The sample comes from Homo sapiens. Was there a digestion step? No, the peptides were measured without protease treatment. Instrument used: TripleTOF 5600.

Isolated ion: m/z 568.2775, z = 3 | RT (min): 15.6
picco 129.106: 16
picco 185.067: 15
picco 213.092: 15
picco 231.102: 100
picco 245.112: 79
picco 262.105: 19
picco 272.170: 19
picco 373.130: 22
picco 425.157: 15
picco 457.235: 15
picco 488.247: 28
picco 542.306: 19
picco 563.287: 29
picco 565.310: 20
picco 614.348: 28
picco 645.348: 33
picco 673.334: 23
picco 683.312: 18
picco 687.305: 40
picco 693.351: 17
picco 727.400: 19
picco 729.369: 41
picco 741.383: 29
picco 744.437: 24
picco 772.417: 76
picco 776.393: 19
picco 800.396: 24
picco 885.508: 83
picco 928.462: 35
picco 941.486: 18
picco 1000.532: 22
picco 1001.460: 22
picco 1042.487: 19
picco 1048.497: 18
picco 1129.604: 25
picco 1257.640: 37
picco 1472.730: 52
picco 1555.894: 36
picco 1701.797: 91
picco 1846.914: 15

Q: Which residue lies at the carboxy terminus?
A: D (aspartate).

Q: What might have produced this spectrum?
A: SAINRMVIDEQQSPD [very strong, 99%]

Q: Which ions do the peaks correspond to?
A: {"213.092": "y2-H2O", "231.102": "y2", "272.170": "b3", "457.235": "internal VIDE", "542.306": "b5", "645.348": "a6", "673.334": "b6", "693.351": "b12^2", "772.417": "b7", "776.393": "b14-H2O^2", "885.508": "b8", "1000.532": "b9", "1129.604": "b10", "1257.640": "b11", "1472.730": "b13"}

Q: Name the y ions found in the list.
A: y2.

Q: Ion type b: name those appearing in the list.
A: b3, b5, b6, b7, b8, b9, b10, b11, b12 and b13.

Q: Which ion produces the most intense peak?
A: The identity of the m/z 231.102 peak is y2: the last 2 residues (PD), charge 1+.